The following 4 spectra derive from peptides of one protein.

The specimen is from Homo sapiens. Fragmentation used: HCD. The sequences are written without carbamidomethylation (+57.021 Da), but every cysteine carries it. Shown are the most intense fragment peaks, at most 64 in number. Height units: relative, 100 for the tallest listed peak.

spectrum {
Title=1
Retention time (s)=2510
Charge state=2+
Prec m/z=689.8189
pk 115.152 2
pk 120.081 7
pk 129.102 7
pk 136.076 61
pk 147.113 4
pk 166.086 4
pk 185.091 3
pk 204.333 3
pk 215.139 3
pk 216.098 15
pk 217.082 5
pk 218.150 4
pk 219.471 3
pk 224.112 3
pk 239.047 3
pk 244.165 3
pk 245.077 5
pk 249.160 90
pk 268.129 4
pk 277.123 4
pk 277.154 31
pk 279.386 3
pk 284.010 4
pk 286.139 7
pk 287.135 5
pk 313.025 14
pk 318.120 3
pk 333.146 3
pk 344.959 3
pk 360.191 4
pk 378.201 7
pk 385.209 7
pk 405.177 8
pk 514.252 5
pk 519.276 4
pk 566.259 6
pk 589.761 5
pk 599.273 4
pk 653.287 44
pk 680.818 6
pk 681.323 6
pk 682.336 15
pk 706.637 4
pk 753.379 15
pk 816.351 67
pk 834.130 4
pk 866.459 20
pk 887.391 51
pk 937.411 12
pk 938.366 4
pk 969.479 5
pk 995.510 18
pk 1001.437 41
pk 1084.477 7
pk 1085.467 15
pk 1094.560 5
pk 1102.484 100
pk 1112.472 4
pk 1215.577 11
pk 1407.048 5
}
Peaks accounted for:
166.086 → y1 +F
566.259 → y4 +RDE
653.287 → y5 +S
816.351 → y6 +Y
887.391 → y7 +A
1001.437 → y8 +N
1102.484 → y9 +T
1215.577 → y10 +L
277.154 → b2 +YL
378.201 → b3 +T
969.479 → b8
277.123 → y2-H2O
1084.477 → y9-H2O
1085.467 → y9-NH3
599.273 → y10-H2O++
360.191 → b3-H2O
249.160 → a2
680.818 → precursor-H2O++
215.139 → LT internal
216.098 → TN internal
217.082 → DE-CO internal
245.077 → DE internal
287.135 → TNA internal
120.081 → F immonium
136.076 → Y immonium
681.323 → precursor-H2O++ 13C
Possible peptides:
* YLTNAYSRDEF: 0.99

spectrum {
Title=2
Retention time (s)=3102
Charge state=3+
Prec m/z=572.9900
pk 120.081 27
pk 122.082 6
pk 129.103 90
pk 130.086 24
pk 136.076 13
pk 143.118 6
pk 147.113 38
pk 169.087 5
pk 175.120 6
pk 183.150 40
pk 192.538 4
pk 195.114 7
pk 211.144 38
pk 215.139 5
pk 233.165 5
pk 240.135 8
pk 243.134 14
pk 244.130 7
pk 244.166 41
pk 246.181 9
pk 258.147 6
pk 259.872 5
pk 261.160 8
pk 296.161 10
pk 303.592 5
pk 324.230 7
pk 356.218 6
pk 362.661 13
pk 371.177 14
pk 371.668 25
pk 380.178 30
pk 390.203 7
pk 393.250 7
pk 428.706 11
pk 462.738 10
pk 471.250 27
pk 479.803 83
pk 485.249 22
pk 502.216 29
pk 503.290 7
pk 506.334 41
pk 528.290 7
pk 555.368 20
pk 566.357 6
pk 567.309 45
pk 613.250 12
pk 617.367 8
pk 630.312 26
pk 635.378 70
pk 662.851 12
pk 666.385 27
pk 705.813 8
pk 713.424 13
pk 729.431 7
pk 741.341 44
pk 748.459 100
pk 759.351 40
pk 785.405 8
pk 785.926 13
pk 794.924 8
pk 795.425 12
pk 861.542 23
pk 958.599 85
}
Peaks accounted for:
147.113 → y1 +K
246.181 → y2 +V
393.250 → y3 +F
506.334 → y4 +L
635.378 → y5 +E
748.459 → y6 +I
861.542 → y7 +L
958.599 → y8 +P
479.803 → y8++
794.924 → y13++
258.147 → b2 +KE
502.216 → b4 +ED
630.312 → b5 +K
759.351 → b6 +E
380.178 → b6++
428.706 → b7++ +P
485.249 → b8++ +L
662.851 → b11++ +IEL
785.926 → b13++ +FV
129.103 → y1-H2O
130.086 → y1-NH3
617.367 → y5-H2O
240.135 → b2-H2O
741.341 → b6-H2O
371.177 → b6-H2O++
371.668 → b6-NH3++
567.309 → precursor-NH3+++
183.150 → PL-CO internal
211.144 → PL internal
215.139 → IE-CO internal
233.165 → LF-CO internal
243.134 → IE internal
244.130 → DK internal
261.160 → LF internal
324.230 → PLI internal
356.218 → LIE internal
390.203 → ELF internal
503.290 → IELF internal
566.357 → PLIEL internal
713.424 → PLIELF internal
120.081 → F immonium
795.425 → y13++ 13C
Possible peptides:
* KEEDKEPLIELFVK: 0.90

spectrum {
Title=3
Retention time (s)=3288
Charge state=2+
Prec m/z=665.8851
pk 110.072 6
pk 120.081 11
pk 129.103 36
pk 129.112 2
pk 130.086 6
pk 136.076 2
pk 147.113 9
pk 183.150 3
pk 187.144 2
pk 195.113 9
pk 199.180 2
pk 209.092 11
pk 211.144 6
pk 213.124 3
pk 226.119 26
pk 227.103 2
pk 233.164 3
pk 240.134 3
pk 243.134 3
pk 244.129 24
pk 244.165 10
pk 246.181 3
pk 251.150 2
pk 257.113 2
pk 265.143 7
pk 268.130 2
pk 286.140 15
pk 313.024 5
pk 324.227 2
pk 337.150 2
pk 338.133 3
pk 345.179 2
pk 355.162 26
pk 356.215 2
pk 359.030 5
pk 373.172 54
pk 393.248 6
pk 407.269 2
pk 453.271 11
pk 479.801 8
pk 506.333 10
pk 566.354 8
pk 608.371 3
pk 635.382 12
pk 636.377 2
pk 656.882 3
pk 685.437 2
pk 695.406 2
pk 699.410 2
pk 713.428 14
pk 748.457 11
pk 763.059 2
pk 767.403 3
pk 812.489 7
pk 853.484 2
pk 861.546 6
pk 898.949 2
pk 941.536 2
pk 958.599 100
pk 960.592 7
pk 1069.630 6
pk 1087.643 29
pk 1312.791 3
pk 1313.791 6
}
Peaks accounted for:
147.113 → y1 +K
246.181 → y2 +V
393.248 → y3 +F
506.333 → y4 +L
635.382 → y5 +E
748.457 → y6 +I
861.546 → y7 +L
958.599 → y8 +P
479.801 → y8++
1087.643 → y9 +E
608.371 → y10++ +K
244.129 → b2 +DK
373.172 → b3 +E
129.103 → y1-H2O
130.086 → y1-NH3
1069.630 → y9-H2O
226.119 → b2-H2O
227.103 → b2-NH3
355.162 → b3-H2O
345.179 → a3
656.882 → precursor-H2O++
183.150 → PL-CO internal
211.144 → PL internal
243.134 → IE internal
324.227 → PLI internal
453.271 → EPLI internal
566.354 → PLIEL internal
713.428 → PLIELF internal
120.081 → F immonium
Possible peptides:
* DKEPLIELFVK: 0.99

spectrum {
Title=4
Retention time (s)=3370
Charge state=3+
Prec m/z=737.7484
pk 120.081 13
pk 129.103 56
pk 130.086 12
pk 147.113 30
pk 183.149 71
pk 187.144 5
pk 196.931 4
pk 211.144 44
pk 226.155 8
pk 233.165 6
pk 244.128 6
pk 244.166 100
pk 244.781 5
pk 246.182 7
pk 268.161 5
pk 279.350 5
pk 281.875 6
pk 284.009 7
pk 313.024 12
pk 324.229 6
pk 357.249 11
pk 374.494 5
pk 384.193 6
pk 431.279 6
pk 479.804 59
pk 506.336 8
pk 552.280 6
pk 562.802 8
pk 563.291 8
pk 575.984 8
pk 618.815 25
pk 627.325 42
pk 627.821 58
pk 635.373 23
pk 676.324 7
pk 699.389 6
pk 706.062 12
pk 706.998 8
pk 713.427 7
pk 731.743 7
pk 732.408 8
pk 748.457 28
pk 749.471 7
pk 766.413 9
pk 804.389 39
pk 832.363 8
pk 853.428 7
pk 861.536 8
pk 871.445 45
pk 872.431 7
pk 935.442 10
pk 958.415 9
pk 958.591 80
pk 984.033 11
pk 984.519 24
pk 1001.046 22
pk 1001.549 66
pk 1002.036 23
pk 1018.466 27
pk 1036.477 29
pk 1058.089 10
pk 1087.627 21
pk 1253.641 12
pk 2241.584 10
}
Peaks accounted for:
147.113 → y1 +K
246.182 → y2 +V
506.336 → y4 +LF
635.373 → y5 +E
748.457 → y6 +I
861.536 → y7 +L
431.279 → y7++
958.591 → y8 +P
479.804 → y8++
1087.627 → y9 +E
1001.046 → y17++
211.144 → b2 +PL
562.802 → b10++
1253.641 → b11 +E
627.325 → b11++
129.103 → y1-H2O
130.086 → y1-NH3
618.815 → b11-NH3++
183.149 → a2
731.743 → precursor-H2O+++
244.128 → DK internal
324.229 → PLI internal
713.427 → PLIELF internal
120.081 → F immonium
627.821 → b11++ 13C
Possible peptides:
* PLNGLKEEDKEPLIELFVK: 0.99

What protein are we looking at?
Chloride intracellular channel protein 4 (CLIC4, Q9Y696).

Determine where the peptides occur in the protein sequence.
PLNGLKEEDKEPLIELFVK (6-24), KEEDKEPLIELFVK (11-24), DKEPLIELFVK (14-24), YLTNAYSRDEF (220-230).

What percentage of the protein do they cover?
30 of its 253 residues (12%).